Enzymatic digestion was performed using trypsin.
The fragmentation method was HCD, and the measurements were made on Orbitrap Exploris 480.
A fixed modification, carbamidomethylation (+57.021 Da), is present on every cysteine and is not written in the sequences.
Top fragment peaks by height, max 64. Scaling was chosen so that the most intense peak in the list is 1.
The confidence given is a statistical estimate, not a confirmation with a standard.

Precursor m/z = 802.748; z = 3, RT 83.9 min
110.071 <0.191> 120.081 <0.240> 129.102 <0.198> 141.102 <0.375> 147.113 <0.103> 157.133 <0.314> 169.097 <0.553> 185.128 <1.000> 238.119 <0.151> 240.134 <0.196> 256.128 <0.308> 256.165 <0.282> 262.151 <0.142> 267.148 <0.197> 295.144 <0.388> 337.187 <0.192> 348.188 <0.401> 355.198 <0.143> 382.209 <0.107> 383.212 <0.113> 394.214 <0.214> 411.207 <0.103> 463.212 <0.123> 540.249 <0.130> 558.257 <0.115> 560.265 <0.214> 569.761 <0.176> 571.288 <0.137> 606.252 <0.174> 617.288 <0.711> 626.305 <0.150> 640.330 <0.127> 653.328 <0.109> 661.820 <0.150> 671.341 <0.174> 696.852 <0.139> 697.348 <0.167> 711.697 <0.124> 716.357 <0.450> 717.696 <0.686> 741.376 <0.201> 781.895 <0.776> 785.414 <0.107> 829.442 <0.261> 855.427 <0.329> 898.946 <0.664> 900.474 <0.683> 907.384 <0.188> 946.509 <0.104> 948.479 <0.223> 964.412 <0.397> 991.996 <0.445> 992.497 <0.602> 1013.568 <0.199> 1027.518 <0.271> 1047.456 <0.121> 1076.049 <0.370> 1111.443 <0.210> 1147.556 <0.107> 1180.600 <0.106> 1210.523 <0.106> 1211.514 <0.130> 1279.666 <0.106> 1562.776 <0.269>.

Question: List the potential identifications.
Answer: LAAPASVSFPADEHIAIVGPN[+0.9840]GSGK [very high]

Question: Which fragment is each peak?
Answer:
110.071  immonium H
120.081  immonium F
129.102  y1-H2O
141.102  int. AP-CO
147.113  y1
157.133  a2
169.097  int. AP
185.128  b2
238.119  int. PAS-H2O
240.134  int. AAP
256.128  int. PAS
256.165  b3
348.188  y4
355.198  int. PASV
463.212  y5
560.265  y6
617.288  y7
640.330  y13(2+)
697.348  b14(2+)
716.357  y8
717.696  y22(3+)
741.376  y23(3+)
781.895  y16(2+)
829.442  y9
855.427  y17(2+)
898.946  y18(2+)
900.474  y10
948.479  y19(2+)
991.996  y20(2+)
992.497  y20(2+)+i
1013.568  y11
1027.518  y21(2+)
1076.049  y22(2+)
1279.666  y13
1562.776  y16